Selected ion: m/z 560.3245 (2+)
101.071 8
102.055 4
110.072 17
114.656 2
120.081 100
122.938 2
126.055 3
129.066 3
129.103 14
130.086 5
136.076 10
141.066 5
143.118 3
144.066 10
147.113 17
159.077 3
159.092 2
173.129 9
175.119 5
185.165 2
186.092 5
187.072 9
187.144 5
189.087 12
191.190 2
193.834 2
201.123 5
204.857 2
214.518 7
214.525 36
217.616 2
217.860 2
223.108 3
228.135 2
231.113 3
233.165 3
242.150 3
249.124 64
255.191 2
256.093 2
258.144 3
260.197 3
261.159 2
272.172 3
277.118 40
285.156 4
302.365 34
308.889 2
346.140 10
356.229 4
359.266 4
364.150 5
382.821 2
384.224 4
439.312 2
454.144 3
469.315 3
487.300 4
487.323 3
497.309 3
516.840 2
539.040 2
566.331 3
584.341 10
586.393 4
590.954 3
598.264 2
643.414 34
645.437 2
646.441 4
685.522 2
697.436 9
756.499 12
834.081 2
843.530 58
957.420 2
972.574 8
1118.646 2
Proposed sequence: FESLGVQVIK
Match probability: 0.99
Modified residues: none
Monoisotopic mass: 1118.6336 Da
Mass error: +0.8 ppm
Share of listed intensity explained: 61%
Backbone bonds with an ion: 9 of 9
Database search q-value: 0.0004
Order taken from the database: none
Fragment matches: 120.081 is imm F; 249.124 is a(2); 843.530 is y(8); 277.118 is b(2); 643.414 is y(6); 147.113 is y(1); 129.103 is y(1)-H2O; 756.499 is y(7); 346.140 is b(3)-H2O; 173.129 is SL-CO internal; 972.574 is y(9); 101.071 is imm Q; 364.150 is b(3); 201.123 is SL internal; 130.086 is y(1)-NH3; 586.393 is y(5); 285.156 is GVQ internal; 384.224 is GVQV internal; 359.266 is y(3); 102.055 is imm E; 260.197 is y(2); 487.323 is y(4); 258.144 is SLG internal; 469.315 is y(4)-H2O; 228.135 is VQ internal

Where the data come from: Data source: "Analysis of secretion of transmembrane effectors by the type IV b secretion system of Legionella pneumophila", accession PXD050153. Sample: Legionella pneumophila. Sucrose gradient membrane fractionation into 12 fractions, optional 8 M urea extraction, SDS-PAGE, in-gel trypsin/chymotrypsin digestion; Easy-nLC 1200 reversed phase 57 or 87 min gradient, Q Exactive HF data-dependent HCD. Cleavage enzyme: trypsin. The data were collected using HCD fragmentation.